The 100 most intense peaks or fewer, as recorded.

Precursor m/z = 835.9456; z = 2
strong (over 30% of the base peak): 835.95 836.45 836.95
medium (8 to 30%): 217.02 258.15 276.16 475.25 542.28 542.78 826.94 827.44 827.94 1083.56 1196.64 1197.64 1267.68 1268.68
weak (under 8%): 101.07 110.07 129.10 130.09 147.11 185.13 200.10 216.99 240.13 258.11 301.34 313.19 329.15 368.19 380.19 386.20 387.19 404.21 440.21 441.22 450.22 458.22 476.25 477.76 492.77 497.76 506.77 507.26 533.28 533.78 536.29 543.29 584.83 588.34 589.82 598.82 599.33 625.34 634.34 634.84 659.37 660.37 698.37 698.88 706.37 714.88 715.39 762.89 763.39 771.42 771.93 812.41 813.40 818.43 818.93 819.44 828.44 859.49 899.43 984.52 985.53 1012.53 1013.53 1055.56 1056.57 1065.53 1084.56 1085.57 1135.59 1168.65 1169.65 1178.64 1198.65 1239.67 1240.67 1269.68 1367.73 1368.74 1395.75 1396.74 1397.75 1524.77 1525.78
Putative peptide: ELHRFESIAIAQEK
Match confidence: 99%
PTMs: none | Elemental formula: C74H119N21O23 | Calculated mass: 1669.8788 Da | Precursor mass error: -1.3 ppm | Backbone bonds with an ion: 12 of 13 | Observed mass: 1669.877 Da
What each peak is: [(836.45, "parent 2+ M+1"), (835.95, "parent 2+"), (836.95, "parent 2+ M+2"), (542.28, "b_9 2+"), (475.25, "y_4"), (1196.64, "b_10"), (1083.56, "b_9"), (827.44, "parent-NH3 2+"), (1267.68, "b_11"), (826.94, "parent-H2O 2+"), (827.94, "parent-NH3 2+ M+1"), (276.16, "y_2"), (258.15, "y_2-H2O"), (1197.64, "b_10 M+1"), (1268.68, "b_11 M+1"), (542.78, "b_9 2+ M+1"), (387.19, "y_3-NH3"), (1084.56, "b_9 M+1"), (598.82, "b_10 2+"), (147.11, "y_1"), (1168.65, "a_10"), (386.20, "y_3-H2O"), (634.34, "b_11 2+"), (1395.75, "b_12"), (659.37, "y_6"), (404.21, "y_3"), (1012.53, "b_8"), (588.34, "y_5"), (1396.74, "b_12 M+1"), (129.10, "y_1-H2O"), (200.10, "int. AQ"), (506.77, "b_8 2+"), (762.89, "b_13 2+"), (476.25, "y_4 M+1"), (130.09, "y_1-NH3"), (258.11, "int. QE"), (533.28, "b_9-H2O 2+"), (101.07, "imm(Q)"), (1013.53, "b_8 M+1"), (634.84, "b_11 2+ M+1"), (763.39, "b_13 2+ M+1"), (1169.65, "a_10 M+1"), (1525.78, "b_13 M+1"), (828.44, "parent-NH3 2+ M+2"), (812.41, "b_6"), (599.33, "b_10 2+ M+1"), (543.29, "b_9 2+ M+2"), (497.76, "b_8-H2O 2+"), (1524.77, "b_13"), (771.93, "y_13 2+ M+1"), (329.15, "int. AQE"), (771.42, "y_13 2+"), (984.52, "a_8"), (859.49, "y_8"), (1198.65, "b_10 M+2"), (1135.59, "y_10"), (660.37, "y_6 M+1"), (698.37, "b_12 2+"), (1178.64, "b_10-H2O"), (714.88, "y_12 2+"), (899.43, "b_7"), (706.37, "y_12-NH3 2+"), (1269.68, "b_11 M+2"), (715.39, "y_12 2+ M+1"), (625.34, "b_11-H2O 2+"), (536.29, "b_4"), (185.13, "int. IA"), (441.22, "b_7-H2O 2+"), (110.07, "imm(H)"), (533.78, "b_9-H2O 2+ M+1"), (458.22, "y_4-NH3"), (380.19, "b_3"), (1397.75, "b_12 M+2"), (1085.57, "b_9 M+2"), (1055.56, "a_9"), (698.88, "b_12 2+ M+1"), (450.22, "b_7 2+"), (313.19, "int. IAQ"), (589.82, "b_10-H2O 2+"), (1056.57, "a_9 M+1"), (985.53, "a_8 M+1")]

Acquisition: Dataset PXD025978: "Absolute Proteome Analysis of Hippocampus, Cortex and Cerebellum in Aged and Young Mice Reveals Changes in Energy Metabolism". Sample from Mus musculus. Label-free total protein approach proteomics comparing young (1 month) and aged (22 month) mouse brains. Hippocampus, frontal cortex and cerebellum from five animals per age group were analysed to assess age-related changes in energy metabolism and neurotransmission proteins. Recorded for this sample: strain: C57BL/10J; extract: SDS lysate, MED FASP LysC and trypsin digest. Protease: trypsin. Which instrument and fragmentation? Q Exactive HF and HCD.